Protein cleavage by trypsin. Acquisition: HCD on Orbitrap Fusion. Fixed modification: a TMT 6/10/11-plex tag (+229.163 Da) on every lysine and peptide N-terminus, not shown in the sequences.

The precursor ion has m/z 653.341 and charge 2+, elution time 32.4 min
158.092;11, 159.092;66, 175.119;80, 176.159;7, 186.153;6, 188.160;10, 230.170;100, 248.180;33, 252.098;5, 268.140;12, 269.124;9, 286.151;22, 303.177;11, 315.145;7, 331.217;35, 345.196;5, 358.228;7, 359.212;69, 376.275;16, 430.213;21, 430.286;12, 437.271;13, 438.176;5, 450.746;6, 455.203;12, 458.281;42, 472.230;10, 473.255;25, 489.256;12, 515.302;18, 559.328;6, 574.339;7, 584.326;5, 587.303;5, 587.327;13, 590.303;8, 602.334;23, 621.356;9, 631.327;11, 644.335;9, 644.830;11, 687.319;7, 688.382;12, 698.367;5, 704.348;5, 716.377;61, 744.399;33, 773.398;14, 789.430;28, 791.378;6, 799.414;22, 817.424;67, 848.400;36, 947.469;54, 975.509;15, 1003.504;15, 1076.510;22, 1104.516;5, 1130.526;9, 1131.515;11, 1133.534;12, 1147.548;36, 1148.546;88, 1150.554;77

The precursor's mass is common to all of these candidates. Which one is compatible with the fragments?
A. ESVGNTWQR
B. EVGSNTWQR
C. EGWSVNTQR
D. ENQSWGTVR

Option B, EVGSNTWQR. How many b and y ions match? 11 for A, 15 for B, 5 for C and 4 for D.

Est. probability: 99%
Interpreted peaks:
230.17  cleaved tag
175.12  y1
359.21  b1
817.42  b6
159.09  Imm-W
716.38  b5
947.47  y8
458.28  b2
848.40  y7
331.22  a1
789.43  a6
602.33  b4
799.41  b6-H2O
286.15  y2-NH3
515.30  b3
975.51  a7
1003.50  b7
430.29  a2
688.38  a5
489.26  y3
158.09  y1-NH3
303.18  y2
644.83  precursor-NH3++
472.23  y3-NH3
644.34  precursor-H2O++
590.30  y4
687.32  y5-NH3
574.34  a4
315.15  internal WQ
791.38  y6
698.37  b5-H2O
584.33  b4-H2O
704.35  y5